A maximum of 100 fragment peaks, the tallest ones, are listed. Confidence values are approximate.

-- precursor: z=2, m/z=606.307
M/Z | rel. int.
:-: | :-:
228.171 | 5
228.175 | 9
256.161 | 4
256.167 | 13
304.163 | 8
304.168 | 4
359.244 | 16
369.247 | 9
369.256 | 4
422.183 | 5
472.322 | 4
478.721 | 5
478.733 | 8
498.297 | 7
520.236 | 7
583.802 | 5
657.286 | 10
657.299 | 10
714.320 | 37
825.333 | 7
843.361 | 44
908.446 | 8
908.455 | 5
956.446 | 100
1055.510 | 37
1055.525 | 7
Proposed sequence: (cam)-VVLEGHTDER - 0.80
Measured neutral mass: 1210.599 Da
Fragment annotation:
mz,ion
228.171,a2
256.167,b2
304.163,y2
369.247,b3
422.183,y7 2+
478.721,y8 2+
498.297,b4
520.236,y4
657.299,y5
714.320,y6
825.333,y7-H2O
843.361,y7
908.446,b8
956.446,y8
1055.510,y9

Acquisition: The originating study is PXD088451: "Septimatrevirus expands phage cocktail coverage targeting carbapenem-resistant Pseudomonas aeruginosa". The proteins had been digested by trypsin. MS used: timsTOF HT.